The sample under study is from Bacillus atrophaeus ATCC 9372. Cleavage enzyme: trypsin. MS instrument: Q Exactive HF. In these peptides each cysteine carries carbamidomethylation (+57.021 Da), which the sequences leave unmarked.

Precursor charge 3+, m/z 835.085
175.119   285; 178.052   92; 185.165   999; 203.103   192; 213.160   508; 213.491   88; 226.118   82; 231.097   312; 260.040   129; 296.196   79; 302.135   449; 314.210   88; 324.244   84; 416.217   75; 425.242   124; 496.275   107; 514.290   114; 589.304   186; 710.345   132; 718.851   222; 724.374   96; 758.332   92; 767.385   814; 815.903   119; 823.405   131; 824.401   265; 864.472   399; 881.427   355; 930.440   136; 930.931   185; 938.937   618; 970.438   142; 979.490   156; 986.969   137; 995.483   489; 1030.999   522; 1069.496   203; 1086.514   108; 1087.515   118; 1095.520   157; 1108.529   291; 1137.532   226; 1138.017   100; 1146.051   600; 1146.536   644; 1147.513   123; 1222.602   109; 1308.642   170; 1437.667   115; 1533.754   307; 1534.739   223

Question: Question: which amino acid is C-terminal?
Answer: Arginine, i.e. R.

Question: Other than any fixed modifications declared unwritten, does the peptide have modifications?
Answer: No reportable modification.

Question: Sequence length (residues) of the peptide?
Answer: 22 residues long.

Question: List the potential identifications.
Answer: LVTEALDNNPQSIEDFKNGKDR (0.99)

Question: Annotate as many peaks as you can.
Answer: a2 (185.165), y13²⁺ (767.385), y16²⁺ (938.937), y20²⁺ (1146.051), y18²⁺ (1030.999), b2 (213.160), y17²⁺ (995.483), internal TEA (302.135), y7 (864.472), y15²⁺ (881.427), internal TE (231.097), y13 (1533.754), y9 (1108.529), y1 (175.119), y14²⁺ (824.401), y20-NH3²⁺ (1137.532), y12²⁺ (718.851), internal TE-CO (203.103), y5 (589.304), y11 (1308.642), y19²⁺ (1095.520), y8 (979.490), y17-NH3²⁺ (986.969), y16-NH3²⁺ (930.440), y12-NH3²⁺ (710.345), b4-H2O (425.242), y14-NH3²⁺ (815.903), b5 (514.290), y19-H2O²⁺ (1086.514), b5-H2O (496.275), b7-H2O (724.374), b3 (314.210), internal PQ (226.118), b3-H2O (296.196)

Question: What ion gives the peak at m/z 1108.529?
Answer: The m/z 1108.529 peak is y9, meaning the last 9 residues (EDFKNGKDR), charge 1+.

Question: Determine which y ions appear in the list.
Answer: y1, y5, y7, y8, y9, y11, y12, y13, y14, y15, y16, y17, y18, y19 and y20.

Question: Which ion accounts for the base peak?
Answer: m/z 185.165 is labelled a2, which refers to the first 2 residues (LV), charge 1+, minus CO.

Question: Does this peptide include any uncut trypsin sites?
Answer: 2: after K17 and K20.